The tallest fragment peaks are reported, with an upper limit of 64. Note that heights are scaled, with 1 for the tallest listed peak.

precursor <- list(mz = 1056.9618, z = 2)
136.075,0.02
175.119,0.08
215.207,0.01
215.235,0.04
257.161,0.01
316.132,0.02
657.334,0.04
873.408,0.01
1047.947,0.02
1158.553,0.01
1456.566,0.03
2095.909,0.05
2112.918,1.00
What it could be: {"MTTFEESERESEYGYVR": "high, 90%"}
Chemical formula: C90H133N23O34S; Species: Brachypodium distachyon; Neutral mass: 2111.909 Da
Fragment matches: 175.119 y1; 657.334 y5; 873.408 y7; 1158.553 y9; 257.161 y2-NH3; 316.132 b3-H2O; 1047.947 precursor-H2O^2; 2112.918 precursor; 136.075 imm. Y

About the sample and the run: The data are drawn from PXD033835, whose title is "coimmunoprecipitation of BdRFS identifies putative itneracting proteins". The sample was prepared from Brachypodium distachyon. Sample conditions: material: leaf; health: healthy; extract: co-immunoprecipitation eluate, in-gel trypsin digest. Cleavage enzyme: trypsin. The experiment used Q Exactive HF as its mass spectrometer. Fragment m/z values are singly charged equivalents where a charge could be assigned, and as recorded otherwise.